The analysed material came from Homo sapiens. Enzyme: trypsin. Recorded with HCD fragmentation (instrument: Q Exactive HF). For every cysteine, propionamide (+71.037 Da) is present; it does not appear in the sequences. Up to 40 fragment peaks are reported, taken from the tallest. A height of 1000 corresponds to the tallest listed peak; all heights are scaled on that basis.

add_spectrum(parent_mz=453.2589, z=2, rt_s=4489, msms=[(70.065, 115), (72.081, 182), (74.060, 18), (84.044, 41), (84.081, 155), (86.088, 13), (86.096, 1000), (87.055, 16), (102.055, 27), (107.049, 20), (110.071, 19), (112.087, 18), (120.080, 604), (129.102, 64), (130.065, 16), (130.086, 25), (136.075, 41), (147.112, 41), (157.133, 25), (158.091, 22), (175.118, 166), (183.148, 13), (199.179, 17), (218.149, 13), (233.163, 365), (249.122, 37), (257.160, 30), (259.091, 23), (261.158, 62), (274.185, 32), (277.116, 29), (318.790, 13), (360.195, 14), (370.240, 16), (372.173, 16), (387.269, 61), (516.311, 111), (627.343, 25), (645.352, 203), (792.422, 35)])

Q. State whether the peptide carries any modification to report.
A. Negative.

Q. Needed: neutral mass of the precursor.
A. The neutral mass is 904.503 Da, from (m/z − 1.00728) × 2.

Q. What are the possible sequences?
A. LFEELVR, confident, 99%

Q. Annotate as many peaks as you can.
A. 175.118 (y1), 274.185 (y2), 387.269 (y3), 516.311 (y4), 645.352 (y5), 792.422 (y6), 261.158 (b2), 158.091 (y1-NH3), 257.160 (y2-NH3), 370.240 (y3-NH3), 627.343 (y5-H2O), 233.163 (a2), 249.122 (internal FE-CO), 259.091 (internal EE), 277.116 (internal FE), 372.173 (internal EEL), 72.081 (immonium V), 84.044 (immonium E-H2O), 86.096 (immonium L/I), 102.055 (immonium E), 112.087 (immonium R-NH3), 120.080 (immonium F)

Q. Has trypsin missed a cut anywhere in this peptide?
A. Zero.